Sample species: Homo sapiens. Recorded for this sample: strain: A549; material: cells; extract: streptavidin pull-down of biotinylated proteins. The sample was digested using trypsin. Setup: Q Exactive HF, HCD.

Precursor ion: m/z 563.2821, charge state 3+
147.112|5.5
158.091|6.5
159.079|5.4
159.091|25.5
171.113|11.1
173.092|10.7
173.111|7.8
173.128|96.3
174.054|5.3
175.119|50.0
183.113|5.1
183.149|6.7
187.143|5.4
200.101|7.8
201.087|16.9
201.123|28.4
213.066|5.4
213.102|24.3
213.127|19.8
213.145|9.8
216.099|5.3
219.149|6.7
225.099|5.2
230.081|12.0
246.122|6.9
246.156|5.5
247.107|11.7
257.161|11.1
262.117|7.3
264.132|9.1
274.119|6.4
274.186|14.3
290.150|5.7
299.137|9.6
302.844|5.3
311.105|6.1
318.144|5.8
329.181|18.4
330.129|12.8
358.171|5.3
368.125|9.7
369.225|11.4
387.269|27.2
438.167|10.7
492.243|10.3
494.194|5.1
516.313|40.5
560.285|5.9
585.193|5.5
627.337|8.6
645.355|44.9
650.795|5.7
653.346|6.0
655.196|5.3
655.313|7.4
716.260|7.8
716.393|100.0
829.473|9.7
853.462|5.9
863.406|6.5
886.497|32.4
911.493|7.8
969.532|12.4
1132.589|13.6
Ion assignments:
175.119 → y1
274.186 → y2
387.269 → y3
516.313 → y4
645.355 → y5
716.393 → y6
829.473 → y7
886.497 → y8
201.123 → b2
329.181 → b3
492.243 → b4
655.313 → b5
158.091 → y1-17
257.161 → y2-17
969.532 → y9-64
183.113 → b2-18
173.128 → a2
171.113 → GL internal
173.092 → AE-28 internal
201.087 → AE internal
311.105 → YM[Oxidation] internal
330.129 → AEE internal
368.125 → YM[Oxidation]G internal
Proposed peptide: SLQYYM[Oxidation]GLAEELVR
Certainty: almost certain, 99%
Modified residues: oxidation on M6 | Calculated mass: 1686.8287 Da | Matched intensity: 63% | Cleavages seen: 12 of 13 | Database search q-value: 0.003 | Species: Homo sapiens | Precursor neutral mass: 1686.824 Da | Order not fixed by the main ion series: S1-L2